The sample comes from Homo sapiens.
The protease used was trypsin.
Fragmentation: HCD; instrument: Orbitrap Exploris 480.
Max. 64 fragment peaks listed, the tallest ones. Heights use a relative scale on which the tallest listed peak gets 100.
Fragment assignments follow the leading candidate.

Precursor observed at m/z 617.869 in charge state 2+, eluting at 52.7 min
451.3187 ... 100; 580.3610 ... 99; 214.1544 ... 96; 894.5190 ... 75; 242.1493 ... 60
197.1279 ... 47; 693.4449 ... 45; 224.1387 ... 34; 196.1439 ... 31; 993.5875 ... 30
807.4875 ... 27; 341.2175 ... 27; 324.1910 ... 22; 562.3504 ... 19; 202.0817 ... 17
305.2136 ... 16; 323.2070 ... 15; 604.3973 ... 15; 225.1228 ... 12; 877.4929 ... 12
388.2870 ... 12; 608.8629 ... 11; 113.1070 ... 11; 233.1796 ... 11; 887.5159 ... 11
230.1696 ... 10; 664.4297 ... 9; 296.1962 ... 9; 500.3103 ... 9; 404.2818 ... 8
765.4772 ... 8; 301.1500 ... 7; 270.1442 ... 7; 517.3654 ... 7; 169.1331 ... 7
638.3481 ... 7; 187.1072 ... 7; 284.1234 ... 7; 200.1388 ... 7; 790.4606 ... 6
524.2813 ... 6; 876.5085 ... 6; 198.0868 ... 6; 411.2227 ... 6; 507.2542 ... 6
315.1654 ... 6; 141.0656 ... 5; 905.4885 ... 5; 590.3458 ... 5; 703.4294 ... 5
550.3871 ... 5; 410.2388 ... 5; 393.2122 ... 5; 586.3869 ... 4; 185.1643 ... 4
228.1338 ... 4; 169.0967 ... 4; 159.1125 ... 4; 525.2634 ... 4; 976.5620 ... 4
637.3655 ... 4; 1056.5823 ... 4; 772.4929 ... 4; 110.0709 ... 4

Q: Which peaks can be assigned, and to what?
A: internal VS-CO = 159.11, internal VS-H2O = 169.10, internal VS = 187.11, internal NL-CO = 200.14, internal SN = 202.08, a2 = 214.15, b2-H2O = 224.14, b2-NH3 = 225.12, internal NL = 228.13, b2 = 242.15, internal VSN = 301.15, tag ion = 305.21, internal SNL = 315.17, b3-H2O = 323.21, b3-NH3 = 324.19, b3 = 341.22, b4-H2O = 410.24, b4-NH3 = 411.22, y1 = 451.32, b5-H2O = 524.28, b5-NH3 = 525.26, y2-H2O = 562.35, y2 = 580.36, parent-H2O 2+ = 608.86, b6-H2O = 637.37, b6-NH3 = 638.35, y3 = 693.44, y4-NH3 = 790.46, y4 = 807.49, y5-H2O = 876.51, y5-NH3 = 877.49, y5 = 894.52, y6-NH3 = 976.56, y6 = 993.59

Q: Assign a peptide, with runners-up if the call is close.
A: QLVSNLEK[+304.2071]
Certainty: confident, 99%
Next best: none

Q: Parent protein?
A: Myosin-11 (MYH11, P35749), residues 1441 to 1448.